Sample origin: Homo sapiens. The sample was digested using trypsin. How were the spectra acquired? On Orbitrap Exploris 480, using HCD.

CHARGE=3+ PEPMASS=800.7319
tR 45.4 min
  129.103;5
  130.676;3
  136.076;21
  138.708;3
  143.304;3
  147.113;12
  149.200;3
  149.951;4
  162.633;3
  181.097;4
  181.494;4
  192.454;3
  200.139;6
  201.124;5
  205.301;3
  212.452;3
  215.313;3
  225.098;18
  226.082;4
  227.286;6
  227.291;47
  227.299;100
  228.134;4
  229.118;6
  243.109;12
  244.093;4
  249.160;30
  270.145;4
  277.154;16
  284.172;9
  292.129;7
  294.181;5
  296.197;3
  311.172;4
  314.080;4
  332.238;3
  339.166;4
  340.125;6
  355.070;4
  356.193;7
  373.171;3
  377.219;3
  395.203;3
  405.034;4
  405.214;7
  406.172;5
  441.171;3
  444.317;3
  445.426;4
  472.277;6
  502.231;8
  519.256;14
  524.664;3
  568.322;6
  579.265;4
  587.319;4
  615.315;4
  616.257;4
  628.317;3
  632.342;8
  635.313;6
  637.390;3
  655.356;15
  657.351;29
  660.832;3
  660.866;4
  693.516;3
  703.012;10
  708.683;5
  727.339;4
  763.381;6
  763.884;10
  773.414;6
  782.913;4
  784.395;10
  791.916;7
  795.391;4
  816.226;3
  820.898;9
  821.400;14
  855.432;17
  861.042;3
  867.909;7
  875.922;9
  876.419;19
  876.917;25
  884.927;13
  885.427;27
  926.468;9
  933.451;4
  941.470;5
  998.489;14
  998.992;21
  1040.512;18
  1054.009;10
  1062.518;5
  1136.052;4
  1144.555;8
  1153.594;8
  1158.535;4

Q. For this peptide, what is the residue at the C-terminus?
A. K (lysine).

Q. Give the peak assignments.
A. 147.11: y1 | 284.17: y2 | 568.32: y5 | 655.36: y6 | 784.40: y7 | 855.43: y8 | 926.47: y9 | 1040.51: y10 | 1153.59: y11 | 763.38: y15^2+ | 820.90: y16^2+ | 884.93: y17^2+ | 941.47: y18^2+ | 998.49: y19^2+ | 1062.52: y20^2+ | 708.68: y20^3+ | 277.15: b2 | 405.21: b3 | 519.26: b4 | 632.34: b5 | 129.10: y1-18 | 395.20: y3-17 | 875.92: y17-18^2+ | 876.42: y17-17^2+ | 1054.01: y20-17^2+ | 502.23: b4-17 | 615.32: b5-17 | 249.16: a2 | 377.22: a3 | 356.19: QNI internal | 373.17: DGSL internal | 406.17: YQN internal | 136.08: Imm-Y | 763.88: y15^2+ isotope | 821.40: y16^2+ isotope | 876.92: y17-17^2+ isotope | 885.43: y17^2+ isotope | 998.99: y19^2+ isotope

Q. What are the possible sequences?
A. IYQNIQDGSLDLNAAESGVQHK, 99%